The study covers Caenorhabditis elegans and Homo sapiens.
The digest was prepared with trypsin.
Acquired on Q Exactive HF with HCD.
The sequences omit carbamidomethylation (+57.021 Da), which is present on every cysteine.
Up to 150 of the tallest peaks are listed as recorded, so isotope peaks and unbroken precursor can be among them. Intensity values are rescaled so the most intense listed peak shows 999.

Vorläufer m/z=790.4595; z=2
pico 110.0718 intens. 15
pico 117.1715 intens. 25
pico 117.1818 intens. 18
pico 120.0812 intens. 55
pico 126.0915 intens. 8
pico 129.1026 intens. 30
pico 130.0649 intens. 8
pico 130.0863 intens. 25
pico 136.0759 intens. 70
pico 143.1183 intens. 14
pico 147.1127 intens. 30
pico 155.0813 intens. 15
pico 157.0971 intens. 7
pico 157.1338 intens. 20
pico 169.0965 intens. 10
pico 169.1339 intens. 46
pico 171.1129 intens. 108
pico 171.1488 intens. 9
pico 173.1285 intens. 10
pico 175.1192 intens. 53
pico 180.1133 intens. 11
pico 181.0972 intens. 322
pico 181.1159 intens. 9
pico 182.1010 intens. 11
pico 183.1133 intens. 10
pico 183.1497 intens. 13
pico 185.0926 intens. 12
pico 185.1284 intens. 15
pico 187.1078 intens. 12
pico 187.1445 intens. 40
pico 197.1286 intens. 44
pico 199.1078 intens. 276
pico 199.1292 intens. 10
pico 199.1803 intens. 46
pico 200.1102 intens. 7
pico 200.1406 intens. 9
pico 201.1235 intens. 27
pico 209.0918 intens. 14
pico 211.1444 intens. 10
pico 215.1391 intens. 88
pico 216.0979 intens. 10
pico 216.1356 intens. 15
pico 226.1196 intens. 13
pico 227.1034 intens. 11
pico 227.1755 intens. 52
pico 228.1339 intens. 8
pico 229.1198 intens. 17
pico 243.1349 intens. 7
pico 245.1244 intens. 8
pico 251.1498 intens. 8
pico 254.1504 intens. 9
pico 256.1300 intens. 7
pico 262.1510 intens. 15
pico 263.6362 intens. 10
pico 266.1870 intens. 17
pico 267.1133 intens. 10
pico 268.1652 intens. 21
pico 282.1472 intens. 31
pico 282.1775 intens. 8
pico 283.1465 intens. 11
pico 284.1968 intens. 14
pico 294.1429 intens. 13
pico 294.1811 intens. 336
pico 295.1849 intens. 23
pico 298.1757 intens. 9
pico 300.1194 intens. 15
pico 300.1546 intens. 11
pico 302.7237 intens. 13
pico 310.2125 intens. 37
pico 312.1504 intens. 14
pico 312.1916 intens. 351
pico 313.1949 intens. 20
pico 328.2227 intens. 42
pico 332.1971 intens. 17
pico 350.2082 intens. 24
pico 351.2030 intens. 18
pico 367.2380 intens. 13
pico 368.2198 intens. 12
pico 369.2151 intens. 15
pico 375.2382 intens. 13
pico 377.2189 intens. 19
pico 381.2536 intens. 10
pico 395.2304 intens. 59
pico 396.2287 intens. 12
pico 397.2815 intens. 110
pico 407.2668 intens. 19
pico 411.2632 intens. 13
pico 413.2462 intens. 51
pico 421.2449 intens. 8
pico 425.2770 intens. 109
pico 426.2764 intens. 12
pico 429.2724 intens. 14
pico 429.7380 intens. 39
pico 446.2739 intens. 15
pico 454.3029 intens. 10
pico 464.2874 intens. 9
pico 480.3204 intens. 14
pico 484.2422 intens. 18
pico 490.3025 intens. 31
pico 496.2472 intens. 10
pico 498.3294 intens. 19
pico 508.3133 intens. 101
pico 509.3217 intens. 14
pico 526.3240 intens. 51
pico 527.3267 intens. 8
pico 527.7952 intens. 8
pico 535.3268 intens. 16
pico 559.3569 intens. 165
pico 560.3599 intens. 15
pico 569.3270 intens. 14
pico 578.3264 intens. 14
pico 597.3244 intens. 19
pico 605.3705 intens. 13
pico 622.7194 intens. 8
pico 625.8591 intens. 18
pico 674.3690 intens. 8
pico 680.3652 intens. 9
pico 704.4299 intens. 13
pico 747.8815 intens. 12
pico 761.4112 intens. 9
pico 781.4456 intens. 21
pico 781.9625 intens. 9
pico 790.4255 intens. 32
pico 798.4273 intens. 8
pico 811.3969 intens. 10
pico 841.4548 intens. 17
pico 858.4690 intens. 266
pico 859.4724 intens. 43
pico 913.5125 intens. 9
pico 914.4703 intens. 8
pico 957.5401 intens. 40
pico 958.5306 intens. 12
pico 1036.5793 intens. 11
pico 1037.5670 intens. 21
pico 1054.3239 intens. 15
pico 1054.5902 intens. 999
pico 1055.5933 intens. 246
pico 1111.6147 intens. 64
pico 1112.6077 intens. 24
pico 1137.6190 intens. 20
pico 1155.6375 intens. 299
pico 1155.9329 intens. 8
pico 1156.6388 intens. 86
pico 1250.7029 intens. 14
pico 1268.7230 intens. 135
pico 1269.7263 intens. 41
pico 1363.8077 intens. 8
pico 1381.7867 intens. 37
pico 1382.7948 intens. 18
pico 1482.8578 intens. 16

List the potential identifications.
1) PTLLTPVPSDIAISR (prob. 99%)

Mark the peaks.
1054.5902 = y10; 312.1916 = b3; 294.1811 = b3-H2O; 181.0972 = b2-H2O; 1155.6375 = y11; 199.1078 = b2; 858.4690 = y8; 1055.5933 = y10 M+1; 559.3569 = y5; 1268.7230 = y12; 397.2815 = a4; 425.2770 = b4; 171.1129 = a2; 508.3133 = b5-H2O; 215.1391 = internal TL; 1156.6388 = y11 M+1; 395.2304 = internal TPVP; 175.1192 = y1; 227.1755 = internal LL; 526.3240 = b5; 169.1339 = internal PV-CO; 199.1803 = internal LL-CO; 197.1286 = internal PV; 859.4724 = y8 M+1; 328.2227 = internal TLL; 1269.7263 = y12 M+1; 957.5401 = y9; 187.1445 = internal TL-CO; 429.7380 = y8++; 310.2125 = internal TLL-H2O; 201.1235 = internal IS; 295.1849 = b3-H2O M+1; 781.4456 = precursor-H2O++; 1037.5670 = y10-NH3; 1137.6190 = y11-H2O; 157.1338 = internal IA-CO; 313.1949 = b3 M+1; 407.2668 = b4-H2O; 498.3294 = a5; 597.3244 = internal PSDIAI; 484.2422 = internal PSDIA; 625.8591 = y12-H2O++; 229.1198 = internal DI; 1482.8578 = y14; 262.1510 = y2; 560.3599 = y5 M+1; 185.1284 = internal IA; 300.1194 = internal PSD; 446.2739 = y4; 1250.7029 = y12-H2O; 509.3217 = b5-H2O M+1; 578.3264 = y11++; 284.1968 = a3; 429.2724 = internal TLLT; 605.3705 = b6-H2O; 704.4299 = b7-H2O; 411.2632 = internal LTPV; 375.2382 = y3; 185.0926 = internal PS; 426.2764 = b4 M+1; 182.1010 = b2-H2O M+1; 300.1546 = internal DIA; 1036.5793 = y10-H2O; 183.1133 = internal IS-H2O; 173.1285 = internal IS-CO; 298.1757 = internal TPV; 761.4112 = y7; 527.3267 = b5 M+1; 527.7952 = y10++; 1363.8077 = y13-H2O; 245.1244 = y2-NH3; 157.0971 = internal PS-CO; 200.1102 = b2 M+1

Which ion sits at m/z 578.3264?
Assignment for m/z 578.3264: y11++, i.e. the last 11 residues (TPVPSDIAISR), charge 2+.

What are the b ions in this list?
b2, b3, b4 and b5.